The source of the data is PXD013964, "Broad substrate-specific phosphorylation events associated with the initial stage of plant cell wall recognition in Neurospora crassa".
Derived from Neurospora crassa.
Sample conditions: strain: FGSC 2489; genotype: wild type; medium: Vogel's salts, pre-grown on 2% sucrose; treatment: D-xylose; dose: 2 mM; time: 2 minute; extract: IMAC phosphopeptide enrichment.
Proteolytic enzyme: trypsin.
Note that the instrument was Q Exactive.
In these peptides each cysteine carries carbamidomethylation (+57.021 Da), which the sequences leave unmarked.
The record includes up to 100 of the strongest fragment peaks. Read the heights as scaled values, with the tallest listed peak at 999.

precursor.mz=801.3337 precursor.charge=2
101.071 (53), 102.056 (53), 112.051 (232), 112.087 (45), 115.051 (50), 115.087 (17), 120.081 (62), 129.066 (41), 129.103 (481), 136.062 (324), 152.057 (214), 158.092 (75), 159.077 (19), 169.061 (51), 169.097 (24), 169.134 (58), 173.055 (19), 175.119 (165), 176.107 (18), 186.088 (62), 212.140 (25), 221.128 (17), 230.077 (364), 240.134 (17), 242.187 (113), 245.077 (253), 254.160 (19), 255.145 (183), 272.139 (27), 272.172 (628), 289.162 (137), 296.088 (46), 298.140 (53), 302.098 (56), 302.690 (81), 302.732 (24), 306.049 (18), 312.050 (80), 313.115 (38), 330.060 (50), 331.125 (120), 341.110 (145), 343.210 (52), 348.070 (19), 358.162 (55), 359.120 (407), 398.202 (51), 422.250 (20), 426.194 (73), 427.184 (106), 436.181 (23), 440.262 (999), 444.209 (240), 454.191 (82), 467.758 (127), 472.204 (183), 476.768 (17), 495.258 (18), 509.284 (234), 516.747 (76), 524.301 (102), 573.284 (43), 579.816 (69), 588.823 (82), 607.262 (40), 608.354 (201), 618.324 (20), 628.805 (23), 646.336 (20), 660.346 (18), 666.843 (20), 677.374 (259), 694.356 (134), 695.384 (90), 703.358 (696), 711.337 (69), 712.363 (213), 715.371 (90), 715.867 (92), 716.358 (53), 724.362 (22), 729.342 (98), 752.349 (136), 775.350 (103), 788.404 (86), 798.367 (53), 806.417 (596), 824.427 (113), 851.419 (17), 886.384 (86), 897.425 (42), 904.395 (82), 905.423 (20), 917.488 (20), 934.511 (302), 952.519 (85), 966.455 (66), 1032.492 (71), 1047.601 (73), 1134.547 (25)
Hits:
1) GGDELKES[Phospho]VS[Phospho]PAPR [99%]
Molecular formula: C60H102N18O29P2
Precursor error: -0.4 ppm
Bond coverage: 10 of 13
Organism: Neurospora crassa
Neutral mass: 1600.653 Da
Residues the ladder does not order: K6-E7, S8-V9
Interpreted peaks: [(440.262, "y4"), (272.172, "y2"), (359.120, "b4"), (230.077, "b3"), (444.209, "a5"), (509.284, "y5-98"), (608.354, "y6-98"), (255.145, "y2-17"), (472.204, "b5"), (175.119, "y1"), (341.110, "b4-18"), (752.349, "parent-98^2"), (331.125, "a4"), (775.350, "y7-98"), (729.342, "b7"), (904.395, "y8-98"), (454.191, "b5-18"), (516.747, "y9-98^2"), (158.092, "y1-17"), (1032.492, "y9-98"), (711.337, "b7-18"), (302.098, "int(GDE)"), (358.162, "int(DEL)"), (798.367, "b8-98"), (102.056, "immonium E"), (343.210, "y3"), (115.051, "b2"), (112.087, "immonium R-17"), (573.284, "y10-98^2"), (897.425, "b9-98"), (607.262, "y5"), (422.250, "y4-18"), (254.160, "y2-18")]